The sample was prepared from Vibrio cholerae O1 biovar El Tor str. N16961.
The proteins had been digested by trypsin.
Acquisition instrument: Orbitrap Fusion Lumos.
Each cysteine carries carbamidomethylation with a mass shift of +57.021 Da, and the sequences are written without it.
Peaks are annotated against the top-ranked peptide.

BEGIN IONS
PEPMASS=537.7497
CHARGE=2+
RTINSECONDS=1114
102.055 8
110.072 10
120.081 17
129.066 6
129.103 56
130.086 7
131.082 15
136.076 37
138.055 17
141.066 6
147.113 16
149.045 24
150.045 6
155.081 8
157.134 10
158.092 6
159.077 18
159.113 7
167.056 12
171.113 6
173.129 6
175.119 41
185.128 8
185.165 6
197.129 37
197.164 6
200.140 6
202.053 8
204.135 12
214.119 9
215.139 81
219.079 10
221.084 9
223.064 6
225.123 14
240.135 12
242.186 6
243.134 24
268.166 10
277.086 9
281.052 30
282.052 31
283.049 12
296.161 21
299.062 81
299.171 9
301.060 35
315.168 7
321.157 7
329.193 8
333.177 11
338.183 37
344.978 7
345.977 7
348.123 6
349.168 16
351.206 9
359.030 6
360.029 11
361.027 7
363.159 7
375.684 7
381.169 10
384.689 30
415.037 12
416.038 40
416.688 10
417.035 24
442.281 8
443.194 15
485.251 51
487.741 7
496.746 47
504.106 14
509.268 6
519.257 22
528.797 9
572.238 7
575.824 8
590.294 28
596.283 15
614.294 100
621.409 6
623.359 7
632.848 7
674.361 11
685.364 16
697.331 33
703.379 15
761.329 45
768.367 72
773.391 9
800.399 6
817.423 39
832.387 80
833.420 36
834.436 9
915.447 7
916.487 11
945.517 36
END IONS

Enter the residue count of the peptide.
8 residues long.

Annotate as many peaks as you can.
y4 614.29, a2 215.14, y6-CH4SO 768.37, y3 485.25, y5 761.33, y1 175.12, imm. Y 136.08, y2 338.18, y5-CH4SO 697.33, y6-CH4SO²⁺ 384.69, b2 243.13, b3-H2O 296.16, imm. F 120.08, y5-CH4SO²⁺ 349.17, b4-H2O 443.19, y4-H2O 596.28, b2-H2O 225.12, y5²⁺ 381.17, y6²⁺ 416.69, a1 102.06, y2-NH3 321.16, b5-H2O 572.24, y1-NH3 158.09, int. AM(+15.99)E 348.12

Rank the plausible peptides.
ELAM(+15.99)EFYR
Confidence in the match: 0.99

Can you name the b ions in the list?
b2.

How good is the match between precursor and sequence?
Calculation gives m/z 537.7499, hence an error of -0.3 ppm.